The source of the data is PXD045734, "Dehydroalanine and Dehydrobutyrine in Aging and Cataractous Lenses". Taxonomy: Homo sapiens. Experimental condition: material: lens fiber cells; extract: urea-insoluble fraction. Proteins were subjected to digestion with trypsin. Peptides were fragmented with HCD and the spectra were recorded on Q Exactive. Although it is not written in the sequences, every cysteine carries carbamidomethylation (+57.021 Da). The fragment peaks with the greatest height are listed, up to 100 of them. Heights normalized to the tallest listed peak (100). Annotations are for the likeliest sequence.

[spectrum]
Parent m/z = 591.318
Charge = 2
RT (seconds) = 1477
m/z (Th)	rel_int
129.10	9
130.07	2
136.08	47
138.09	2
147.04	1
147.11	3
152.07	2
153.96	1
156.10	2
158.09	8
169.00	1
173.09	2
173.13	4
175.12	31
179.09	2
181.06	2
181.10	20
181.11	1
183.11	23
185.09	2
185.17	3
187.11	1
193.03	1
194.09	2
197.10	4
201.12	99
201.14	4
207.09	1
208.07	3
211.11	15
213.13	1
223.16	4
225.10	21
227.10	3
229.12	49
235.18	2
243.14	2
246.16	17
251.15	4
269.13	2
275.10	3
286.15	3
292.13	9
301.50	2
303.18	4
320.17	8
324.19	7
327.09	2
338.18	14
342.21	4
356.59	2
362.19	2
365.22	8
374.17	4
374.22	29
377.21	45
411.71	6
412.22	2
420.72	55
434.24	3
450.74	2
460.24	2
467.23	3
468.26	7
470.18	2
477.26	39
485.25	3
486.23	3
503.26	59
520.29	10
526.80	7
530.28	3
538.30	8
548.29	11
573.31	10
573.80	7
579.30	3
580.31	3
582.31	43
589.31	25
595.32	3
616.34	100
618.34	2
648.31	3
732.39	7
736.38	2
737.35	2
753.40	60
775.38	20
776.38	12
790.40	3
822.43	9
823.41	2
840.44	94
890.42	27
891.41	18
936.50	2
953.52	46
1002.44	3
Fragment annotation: 175.12 [y1 +R], 303.18 [y2 +Q], 374.22 [y3 +A], 503.26 [y4 +Q[Deamidated]], 616.34 [y5 +L], 753.40 [y6 +H], 377.21 [y6²⁺], 840.44 [y7 +S], 420.72 [y7²⁺], 953.52 [y8 +L], 477.26 [y8²⁺], 526.80 [y9²⁺ +V], 229.12 [b2 +EV], 342.21 [b3 +L], 158.09 [y1-NH3], 286.15 [y2-NH3], 485.25 [y4-H2O], 486.23 [y4-NH3], 736.38 [y6-NH3], 822.43 [y7-H2O], 823.41 [y7-NH3], 468.26 [y8-H2O²⁺], 211.11 [b2-H2O], 324.19 [b3-H2O], 548.29 [b5-H2O], 201.12 [a2], 582.31 [precursor-H2O²⁺], 197.10 [int SH-CO], 207.09 [int SH-H2O], 223.16 [int HL-CO], 225.10 [int SH], 243.14 [int LQ[Deamidated]], 251.15 [int HL], 320.17 [int LSH-H2O], 338.18 [int LSH], 467.23 [int SHLQ[Deamidated]]
Candidate: EVLSHLQ[Deamidated]AQR (confidence 0.99)
Mods: deamidation on Q7 | Backbone bonds with an ion: 9 of 9 | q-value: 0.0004 | Protein: Filensin (BFSP1, Q12934) | Protein positions: 230-239 | Neutral mass: 1180.621 Da | Stretches of unproven order: none